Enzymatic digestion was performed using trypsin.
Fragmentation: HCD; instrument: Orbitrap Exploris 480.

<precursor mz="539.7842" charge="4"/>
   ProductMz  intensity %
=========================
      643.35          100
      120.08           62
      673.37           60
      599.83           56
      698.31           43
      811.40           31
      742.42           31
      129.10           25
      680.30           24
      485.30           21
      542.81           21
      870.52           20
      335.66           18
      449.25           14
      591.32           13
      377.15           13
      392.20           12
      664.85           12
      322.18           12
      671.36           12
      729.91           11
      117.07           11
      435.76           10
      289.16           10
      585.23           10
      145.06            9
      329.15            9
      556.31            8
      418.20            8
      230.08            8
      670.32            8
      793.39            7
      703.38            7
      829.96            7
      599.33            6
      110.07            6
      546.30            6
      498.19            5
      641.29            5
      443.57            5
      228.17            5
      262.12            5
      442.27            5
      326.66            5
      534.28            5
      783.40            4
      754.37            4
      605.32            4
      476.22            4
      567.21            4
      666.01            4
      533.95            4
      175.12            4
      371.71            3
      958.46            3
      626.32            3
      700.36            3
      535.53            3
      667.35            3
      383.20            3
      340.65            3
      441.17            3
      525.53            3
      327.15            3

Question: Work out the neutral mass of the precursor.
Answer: It comes to 2155.108 Da, via (m/z − 1.00728) × 4.

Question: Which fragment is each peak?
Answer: 643.35 -> y5, 120.08 -> F immonium, 673.37 -> y11²⁺, 599.83 -> y10²⁺, 698.31 -> b7, 811.40 -> b8, 742.42 -> y6, 680.30 -> b7-H2O, 485.30 -> y8²⁺, 542.81 -> y9²⁺, 870.52 -> y7, 449.25 -> y11³⁺, 591.32 -> y10-NH3²⁺, 377.15 -> int FND, 664.85 -> y11-NH3²⁺, 322.18 -> y5²⁺, 671.36 -> y17³⁺, 729.91 -> y12²⁺, 117.07 -> a2, 435.76 -> y7²⁺, 289.16 -> y2, 585.23 -> b6, 145.06 -> b2, 329.15 -> int NDV, 418.20 -> y3, 230.08 -> int ND, 670.32 -> a7, 793.39 -> b8-H2O, 829.96 -> y14²⁺, 599.33 -> y15³⁺, 110.07 -> H immonium, 546.30 -> y4, 498.19 -> b5, 228.17 -> int VK, 262.12 -> int FN, 442.27 -> int DVKV, 783.40 -> a8, 476.22 -> int FNDV, 567.21 -> b6-H2O, 175.12 -> y1, 371.71 -> y6²⁺, 958.46 -> b9, 626.32 -> y5-NH3, 535.53 -> precursor-NH3⁴⁺, 340.65 -> b7-H2O²⁺, 525.53 -> y18⁴⁺

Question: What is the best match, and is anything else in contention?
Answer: {"GSDTHSLIFNDVKVPKENR": 0.99}